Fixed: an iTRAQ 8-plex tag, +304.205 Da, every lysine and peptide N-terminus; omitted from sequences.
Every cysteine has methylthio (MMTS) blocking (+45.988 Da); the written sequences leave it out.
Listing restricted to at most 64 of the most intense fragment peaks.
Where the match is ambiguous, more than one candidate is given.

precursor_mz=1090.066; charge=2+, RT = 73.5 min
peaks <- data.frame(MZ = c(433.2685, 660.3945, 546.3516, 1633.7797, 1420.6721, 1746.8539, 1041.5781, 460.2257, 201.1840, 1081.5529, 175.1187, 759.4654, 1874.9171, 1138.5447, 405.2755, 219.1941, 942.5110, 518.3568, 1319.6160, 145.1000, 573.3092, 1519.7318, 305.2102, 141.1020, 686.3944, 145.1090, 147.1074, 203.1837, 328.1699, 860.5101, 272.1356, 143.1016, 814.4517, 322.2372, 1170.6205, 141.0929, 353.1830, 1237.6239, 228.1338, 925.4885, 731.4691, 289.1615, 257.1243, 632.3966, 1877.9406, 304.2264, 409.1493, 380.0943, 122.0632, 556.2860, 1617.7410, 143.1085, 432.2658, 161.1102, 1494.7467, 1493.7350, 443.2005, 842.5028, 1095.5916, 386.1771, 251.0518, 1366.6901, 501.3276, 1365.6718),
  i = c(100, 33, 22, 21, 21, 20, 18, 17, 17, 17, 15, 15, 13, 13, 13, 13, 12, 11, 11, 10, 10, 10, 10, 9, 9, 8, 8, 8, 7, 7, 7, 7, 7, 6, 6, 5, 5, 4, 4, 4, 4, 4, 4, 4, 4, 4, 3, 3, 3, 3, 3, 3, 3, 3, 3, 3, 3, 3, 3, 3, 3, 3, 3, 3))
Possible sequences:
  QINVTCEVQQLLGNNR: almost certain
Mods: only the fixed ones; Chemical formula: C83[13C]7H155N28[15N]O29S2; Calculated monoisotopic mass: 2178.1192 Da; Explained intensity: 76%; Backbone bonds with an ion: 14 of 15; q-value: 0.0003; Residues whose order the peaks leave open: G13-N14
Ion assignments:
175.12  y1
289.16  y2
460.23  y4
573.31  y5
686.39  y6
814.45  y7
942.51  y8
1041.58  y9
1170.62  y10
1319.62  y11
1420.67  y12
1519.73  y13
1633.78  y14
1746.85  y15
433.27  b1
546.35  b2
660.39  b3
759.47  b4
860.51  b5
1138.54  b7
1237.62  b8
1365.67  b9
1493.74  b10
272.14  y2-NH3
386.18  y3-NH3
443.20  y4-NH3
556.29  y5-NH3
925.49  y8-NH3
842.50  b5-H2O
405.28  a1
518.36  a2
632.40  a3
731.47  a4
1081.55  prec-NH3++
228.13  int IN
251.05  int TC
257.12  int QQ
380.09  int TCE
305.21  tag ion
1494.75  b10 isotope

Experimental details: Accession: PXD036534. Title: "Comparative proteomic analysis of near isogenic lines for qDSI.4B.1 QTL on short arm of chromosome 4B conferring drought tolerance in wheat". The specimen is from Triticum aestivum. Flag leaf protein extracted in SDS buffer, chloroform/methanol precipitated, trypsin digested, reduced/alkylated (TCEP/MMTS), iTRAQ 8-plex labelled and pooled; high-pH C18 fractionation into 12 fractions; nanoLC C18 on Q Exactive HF, data-dependent MS/MS. Conditions of this sample: strain: near-isogenic line pair qDSI.4B.1-8; material: flag leaf; time: 7 days after anthesis; fraction: 8. Peptides were generated by digestion with trypsin. Mass spectrometer: Q Exactive HF.